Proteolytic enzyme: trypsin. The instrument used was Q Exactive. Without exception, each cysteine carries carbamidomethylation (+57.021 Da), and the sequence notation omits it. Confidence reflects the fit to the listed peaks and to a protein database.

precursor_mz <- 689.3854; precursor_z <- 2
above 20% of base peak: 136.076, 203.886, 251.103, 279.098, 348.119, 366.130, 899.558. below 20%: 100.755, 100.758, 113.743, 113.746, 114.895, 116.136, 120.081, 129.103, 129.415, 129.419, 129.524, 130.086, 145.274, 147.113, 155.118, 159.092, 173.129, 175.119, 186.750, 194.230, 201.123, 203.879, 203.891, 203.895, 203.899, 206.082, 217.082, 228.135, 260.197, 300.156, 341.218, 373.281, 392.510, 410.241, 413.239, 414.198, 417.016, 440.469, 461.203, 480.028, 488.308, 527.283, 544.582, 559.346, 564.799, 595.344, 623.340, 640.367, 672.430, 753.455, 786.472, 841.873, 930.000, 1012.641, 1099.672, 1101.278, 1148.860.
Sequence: DYSILNLADIIK (near certain, 99%)
PTMs: none
Molecular formula: C63H104N14O20
Calculated mass: 1376.7551 Da
Bonds covered: 10 of 11
Termini: one end was not made by the enzyme
Order not fixed by the main ion series: D1-Y2
Peak annotations: 129.10 -> y1-18, 130.09 -> y1-17, 136.08 -> immonium Y, 147.11 -> y1, 173.13 -> int SI-28, 201.12 -> int SI, 228.14 -> int LN, 251.10 -> a2, 260.20 -> y2, 279.10 -> b2, 300.16 -> int LAD, 341.22 -> int ILN, 348.12 -> b3-18, 366.13 -> b3, 373.28 -> y3, 413.24 -> int LADI, 414.20 -> int NLAD, 461.20 -> b4-18, 488.31 -> y4, 559.35 -> y5, 672.43 -> y6, 786.47 -> y7, 899.56 -> y8, 1012.64 -> y9, 1099.67 -> y10